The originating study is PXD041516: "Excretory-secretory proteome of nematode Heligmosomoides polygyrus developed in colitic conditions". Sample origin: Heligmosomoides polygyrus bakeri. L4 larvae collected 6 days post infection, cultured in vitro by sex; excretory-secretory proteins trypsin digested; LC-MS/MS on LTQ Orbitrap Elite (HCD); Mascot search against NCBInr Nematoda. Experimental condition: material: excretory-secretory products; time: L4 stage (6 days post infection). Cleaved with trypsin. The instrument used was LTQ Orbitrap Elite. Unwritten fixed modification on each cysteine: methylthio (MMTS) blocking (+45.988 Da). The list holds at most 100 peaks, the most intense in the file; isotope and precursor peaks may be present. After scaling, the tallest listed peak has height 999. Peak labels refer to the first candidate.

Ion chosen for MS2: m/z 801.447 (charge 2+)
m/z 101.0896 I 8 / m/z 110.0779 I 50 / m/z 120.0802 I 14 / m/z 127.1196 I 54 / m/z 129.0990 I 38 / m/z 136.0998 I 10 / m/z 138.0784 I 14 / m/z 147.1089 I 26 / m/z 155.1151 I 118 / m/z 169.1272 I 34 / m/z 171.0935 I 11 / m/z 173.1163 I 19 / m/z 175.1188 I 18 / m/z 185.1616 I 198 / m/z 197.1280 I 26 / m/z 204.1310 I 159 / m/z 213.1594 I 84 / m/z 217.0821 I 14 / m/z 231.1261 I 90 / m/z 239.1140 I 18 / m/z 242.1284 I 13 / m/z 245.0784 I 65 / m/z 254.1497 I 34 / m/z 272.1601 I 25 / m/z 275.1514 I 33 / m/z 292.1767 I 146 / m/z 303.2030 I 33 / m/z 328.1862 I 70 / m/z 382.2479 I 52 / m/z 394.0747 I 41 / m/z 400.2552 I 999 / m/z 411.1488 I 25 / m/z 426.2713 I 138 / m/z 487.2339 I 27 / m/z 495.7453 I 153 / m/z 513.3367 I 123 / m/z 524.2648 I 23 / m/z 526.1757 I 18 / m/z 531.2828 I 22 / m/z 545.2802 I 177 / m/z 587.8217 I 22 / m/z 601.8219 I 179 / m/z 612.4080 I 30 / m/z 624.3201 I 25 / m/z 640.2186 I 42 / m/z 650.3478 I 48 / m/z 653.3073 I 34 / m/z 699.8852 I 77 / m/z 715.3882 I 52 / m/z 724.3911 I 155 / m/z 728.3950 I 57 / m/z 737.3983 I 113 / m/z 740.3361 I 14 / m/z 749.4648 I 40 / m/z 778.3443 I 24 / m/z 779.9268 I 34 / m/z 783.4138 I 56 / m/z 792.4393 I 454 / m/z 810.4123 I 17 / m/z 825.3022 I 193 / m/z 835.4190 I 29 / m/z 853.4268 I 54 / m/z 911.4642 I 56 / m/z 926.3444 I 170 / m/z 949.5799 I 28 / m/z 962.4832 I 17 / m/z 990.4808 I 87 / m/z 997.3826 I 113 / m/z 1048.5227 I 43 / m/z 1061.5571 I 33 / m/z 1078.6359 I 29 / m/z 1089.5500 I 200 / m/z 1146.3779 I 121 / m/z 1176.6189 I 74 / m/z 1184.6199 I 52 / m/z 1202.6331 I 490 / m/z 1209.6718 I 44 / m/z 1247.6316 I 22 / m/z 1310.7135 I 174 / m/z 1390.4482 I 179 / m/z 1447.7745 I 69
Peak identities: 204.13 [y2 +GK]; 303.20 [y3 +V]; 400.26 [y4 +P]; 513.34 [y5 +I]; 612.41 [y6 +V]; 749.46 [y7 +H]; 949.58 [y9 +SL]; 1078.64 [y10 +E]; 1209.67 [y11 +M]; 1310.71 [y12 +T]; 1447.77 [y13 +H]; 724.39 [y13++]; 155.12 [b1 +(+26)-K]; 292.18 [b2 +H]; 524.26 [b4 +TM]; 653.31 [b5 +E]; 740.34 [b6 +S]; 853.43 [b7 +L]; 990.48 [b8 +H]; 495.75 [b8++]; 1089.55 [b9 +V]; 545.28 [b9++]; 1202.63 [b10 +I]; 601.82 [b10++]; 650.35 [b11++ +P]; 699.89 [b12++ +V]; 728.40 [b13++ +G]; 382.25 [y4-H2O]; 715.39 [y13-H2O++]; 275.15 [b2-NH3]; 835.42 [b7-H2O]; 487.23 [b8-NH3++]; 1184.62 [b10-H2O]; 962.48 [a8]; 1061.56 [a9]; 792.44 [precursor-H2O++]; 197.13 [PV internal]; 213.16 [VI internal]; 217.08 [ES internal]; 239.11 [HT internal]; 254.15 [PVG internal]
Proposed sequence: (+26)-KHTMESLHVIPVGK
Match confidence: 0.90
Calculated mass: 1600.8759 Da | Intensity explained: 67% | Cleavages seen: 13 of 13 | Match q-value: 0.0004 | Neutral mass: 1600.879 Da | Residues whose order the peaks leave open: none